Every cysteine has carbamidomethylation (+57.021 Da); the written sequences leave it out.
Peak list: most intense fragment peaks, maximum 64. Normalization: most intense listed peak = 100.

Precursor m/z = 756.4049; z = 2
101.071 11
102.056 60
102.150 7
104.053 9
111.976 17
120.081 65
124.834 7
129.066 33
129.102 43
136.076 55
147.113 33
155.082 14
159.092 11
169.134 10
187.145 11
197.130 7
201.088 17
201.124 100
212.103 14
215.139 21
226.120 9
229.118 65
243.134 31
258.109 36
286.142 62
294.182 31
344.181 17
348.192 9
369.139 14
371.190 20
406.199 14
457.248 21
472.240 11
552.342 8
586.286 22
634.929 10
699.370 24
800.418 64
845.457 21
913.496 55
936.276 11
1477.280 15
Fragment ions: 201.124 [a_2] | 229.118 [b_2] | 120.081 [F immonium] | 800.418 [y_6] | 286.142 [b_3] | 102.056 [E immonium] | 136.076 [Y immonium] | 913.496 [y_7] | 129.102 [y_1-H2O] | 258.109 [int EGA] | 129.066 [int GA] | 147.113 [y_1] | 243.134 [int EI] | 294.182 [y_2] | 699.370 [y_5] | 586.286 [y_4] | 457.248 [y_3] | 215.139 [int IT] | 371.190 [int GAEI] | 344.181 [int TLE] | 201.088 [int AE] | 406.199 [int LEY] | 187.145 [int IT-CO] | 101.071 [int GA-CO] | 197.130 [int IT-H2O]
Possible peptides:
  VEGAEIITLEYFK, 99%
Modifications: none; Chemical formula: C71H110N14O22; Theoretical neutral mass: 1510.7919 Da; Measured neutral mass: 1510.795 Da

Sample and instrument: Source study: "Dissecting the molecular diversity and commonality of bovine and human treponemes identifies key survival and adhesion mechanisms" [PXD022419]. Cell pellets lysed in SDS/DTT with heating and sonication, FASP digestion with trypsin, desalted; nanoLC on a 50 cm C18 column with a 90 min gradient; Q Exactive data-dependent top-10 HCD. Digestion was done with trypsin. Spectra were acquired on Q Exactive.